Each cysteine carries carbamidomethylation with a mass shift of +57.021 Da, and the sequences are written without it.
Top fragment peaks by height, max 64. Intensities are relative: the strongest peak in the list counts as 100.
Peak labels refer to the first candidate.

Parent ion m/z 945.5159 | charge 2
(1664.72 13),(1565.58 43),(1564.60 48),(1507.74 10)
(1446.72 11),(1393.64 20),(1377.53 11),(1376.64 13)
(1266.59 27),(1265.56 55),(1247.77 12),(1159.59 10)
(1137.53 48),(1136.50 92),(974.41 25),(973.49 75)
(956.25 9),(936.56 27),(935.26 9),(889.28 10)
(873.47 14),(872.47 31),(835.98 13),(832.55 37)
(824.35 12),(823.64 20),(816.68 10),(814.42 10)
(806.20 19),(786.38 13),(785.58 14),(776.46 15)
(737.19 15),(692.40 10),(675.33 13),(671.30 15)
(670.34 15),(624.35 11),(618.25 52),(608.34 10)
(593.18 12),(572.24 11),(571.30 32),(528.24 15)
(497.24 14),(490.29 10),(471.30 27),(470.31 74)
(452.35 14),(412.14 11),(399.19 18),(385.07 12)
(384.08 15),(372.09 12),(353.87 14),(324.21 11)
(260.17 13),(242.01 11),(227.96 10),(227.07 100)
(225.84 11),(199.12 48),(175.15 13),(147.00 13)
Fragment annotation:
mz,ion
147.00,y1 +K
260.17,y2 +L
470.31,y4 +PI
571.30,y5 +T
670.34,y6 +V
872.47,y8 +SD
973.49,y9 +T
1136.50,y10 +Y
1265.56,y11 +E
1393.64,y12 +Q
1507.74,y13 +N
1564.60,y14 +G
832.55,y15^2 +V
227.07,b2 +II
497.24,b5 +VGN
242.01,y2-H2O
624.35,y11-H2O^2
1376.64,y12-NH3
608.34,b6-NH3
199.12,a2
936.56,precursor-H2O^2
471.30,y4+i
572.24,y5+i
873.47,y8+i
974.41,y9+i
1137.53,y10+i
1266.59,y11+i
1377.53,y12-NH3+i
1565.58,y14+i
Peptide call: IIVGNQEYTSDVTPILK
Certainty: high, 99%
Close rivals: nothing close
PTMs: none; Precursor error: +1.4 ppm; Share of listed intensity explained: 66%; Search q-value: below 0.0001; Protein match: Repeat protein (HMPREF0389_01703, E8RKA3); Organism: Filifactor alocis; Neutral mass: 1889.017 Da; Order not shown by the fragments: S10-D11, P14-I15

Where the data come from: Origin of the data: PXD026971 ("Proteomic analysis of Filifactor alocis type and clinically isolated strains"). The specimen is from Filifactor alocis. Plate-grown cells (FAA, anaerobic, 3 days) suspended in PBS, digested with PreOmics iST kit; nano-LC C18 (EASY-Spray) 110 min gradient, Orbitrap Fusion DDA, HCD ion trap MS/MS; pooled reference sample for Progenesis label-free quantification. Recorded for this sample: material: cells; medium: fastidious anaerobe agar; time: 3 days; extract: tryptic digest (PreOmics iST). The digesting enzyme was trypsin. Instrument = Orbitrap Fusion; fragmentation = HCD. Fragment masses are of low resolution, good to about 0.5 m/z.